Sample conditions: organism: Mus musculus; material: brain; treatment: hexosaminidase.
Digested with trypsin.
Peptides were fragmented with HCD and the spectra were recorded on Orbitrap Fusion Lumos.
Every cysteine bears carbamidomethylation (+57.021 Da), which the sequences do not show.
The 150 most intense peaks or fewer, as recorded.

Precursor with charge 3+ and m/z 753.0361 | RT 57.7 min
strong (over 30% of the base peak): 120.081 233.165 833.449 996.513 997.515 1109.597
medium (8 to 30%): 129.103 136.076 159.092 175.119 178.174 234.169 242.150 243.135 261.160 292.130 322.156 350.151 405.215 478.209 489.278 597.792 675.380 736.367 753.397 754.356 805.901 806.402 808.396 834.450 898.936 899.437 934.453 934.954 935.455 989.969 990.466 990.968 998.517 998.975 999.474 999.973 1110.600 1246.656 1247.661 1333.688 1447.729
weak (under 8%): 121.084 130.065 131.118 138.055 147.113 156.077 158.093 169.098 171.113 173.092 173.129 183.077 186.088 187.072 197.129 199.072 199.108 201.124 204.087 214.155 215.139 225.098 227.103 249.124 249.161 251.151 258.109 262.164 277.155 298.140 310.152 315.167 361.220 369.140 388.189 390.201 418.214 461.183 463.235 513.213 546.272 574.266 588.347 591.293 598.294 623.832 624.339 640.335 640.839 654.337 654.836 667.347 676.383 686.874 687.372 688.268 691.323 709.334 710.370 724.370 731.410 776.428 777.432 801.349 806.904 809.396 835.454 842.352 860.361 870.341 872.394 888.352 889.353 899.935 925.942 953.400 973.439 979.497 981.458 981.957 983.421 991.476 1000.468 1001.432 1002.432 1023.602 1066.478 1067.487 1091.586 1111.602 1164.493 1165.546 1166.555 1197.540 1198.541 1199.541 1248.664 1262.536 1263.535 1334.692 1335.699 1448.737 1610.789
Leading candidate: FIEAGQ(deam)YNSHLYGTSVQSVR (confidence 95%)
Elemental formula: C100H149N27O33
Matched intensity: 65%
Bonds covered: 16 of 19
Order not fixed by the main ion series: F1-I2, G5-Q6, S18-V19
Fragment annotation: y1 at 175.119, y3 at 361.220, y4 at 489.278, y5 at 588.347, y6 at 675.380, y7 at 776.428, y8 at 833.449, y9 at 996.513, y10 at 1109.597, y11 at 1246.656, y11^2 at 623.832, y12 at 1333.688, y12^2 at 667.347, y13 at 1447.729, y13^2 at 724.370, y14 at 1610.789, y14^2 at 805.901, y16^2 at 898.936, y17^2 at 934.453, y18^2 at 998.975, b2 at 261.160, b3 at 390.201, y1-NH3 at 158.093, y10-H2O at 1091.586, y17-NH3^2 at 925.942, y18-H2O^2 at 989.969, a2 at 233.165, internal GQ(deam) at 187.072, internal IE-CO at 215.139, internal SH at 225.098, internal IE at 243.135, internal LY-CO at 249.161, internal HL at 251.151, internal EAG at 258.109, internal LY at 277.155, internal SVQ at 315.167, immonium F at 120.081, immonium Y at 136.076, immonium F iso1 at 121.084, a2 iso1 at 234.169, b2 iso1 at 262.164, y11^2 iso1 at 624.339, y6 iso1 at 676.383, y7 iso1 at 777.432, y14^2 iso1 at 806.402, y14^2 iso2 at 806.904, y8 iso1 at 834.450, y8 iso2 at 835.454, y16^2 iso1 at 899.437, y16^2 iso2 at 899.935, y17^2 iso1 at 934.954, y17^2 iso2 at 935.455, y18-H2O^2 iso1 at 990.466, y18-H2O^2 iso2 at 990.968, y18-H2O^2 iso3 at 991.476, y9 iso1 at 997.515, y9 iso2 at 998.517, y18^2 iso1 at 999.474, y18^2 iso2 at 999.973, y18^2 iso3 at 1000.468, y10 iso1 at 1110.600, y10 iso2 at 1111.602, y11 iso1 at 1247.661, y11 iso2 at 1248.664, y12 iso1 at 1334.692, y12 iso2 at 1335.699, y13 iso1 at 1448.737